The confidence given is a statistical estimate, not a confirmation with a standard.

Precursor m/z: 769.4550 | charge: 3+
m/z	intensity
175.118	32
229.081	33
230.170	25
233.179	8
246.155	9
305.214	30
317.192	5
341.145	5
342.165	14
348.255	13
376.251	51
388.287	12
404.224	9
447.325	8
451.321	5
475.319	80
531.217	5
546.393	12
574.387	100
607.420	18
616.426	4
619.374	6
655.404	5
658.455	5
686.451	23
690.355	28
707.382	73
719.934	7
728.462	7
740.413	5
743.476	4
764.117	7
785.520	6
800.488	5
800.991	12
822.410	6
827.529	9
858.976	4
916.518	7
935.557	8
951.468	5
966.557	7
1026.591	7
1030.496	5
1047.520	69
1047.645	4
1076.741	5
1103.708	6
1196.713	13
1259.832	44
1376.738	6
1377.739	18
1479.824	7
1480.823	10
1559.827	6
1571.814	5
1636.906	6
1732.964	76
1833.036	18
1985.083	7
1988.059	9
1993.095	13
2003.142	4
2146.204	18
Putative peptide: (tmtpro)-AVVPGVK(tmtpro)PQDW(kyn)ISAAR
Confidence in the match: 0.90
Modified residues: a TMTpro tag on the N-terminus, a TMTpro tag on K7 and oxidation to kynurenine on W11 | Error: +1.2 ppm | Cleavages seen: 12 of 15 | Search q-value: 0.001 | Protein: Endoplasmic reticulum membrane protein complex subunit 7 (Emc7, Q9EP72) | Position in protein: 50-65 | Protein's organism: Mus musculus | Measured neutral mass: 2305.343 Da | Residues whose order the peaks leave open: P4-G5, P8-Q9, W11-I12
Annotation: {"y1": 175.118, "y2": 246.155, "y3": 317.192, "y4": 404.224, "y6": 707.382, "y7": 822.410, "y9": 1047.520, "y10": 1479.824, "y10^2+": 740.413, "y13": 1732.964, "y14^2+": 916.518, "b1": 376.251, "b2": 475.319, "b3": 574.387, "b5": 728.462, "b6": 827.529, "b7": 1259.832, "b10^2+": 800.488, "y6-NH3": 690.355, "y9-NH3": 1030.496, "a1": 348.255, "a2": 447.325, "a3": 546.393, "int PQD": 341.145, "int PQDW(kyn)": 531.217, "int PGVK(tmtpro)": 686.451, "whole tag": 305.214, "y10 isotope": 1480.823}

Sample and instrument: Biological source: Mus musculus. Sample details: strain: C57BL/6J; genotype: wild type; mixed in run: ages 6, 15, 24 and 30 months. Proteolysis was carried out with trypsin. MS/MS acquired on Orbitrap Fusion Lumos.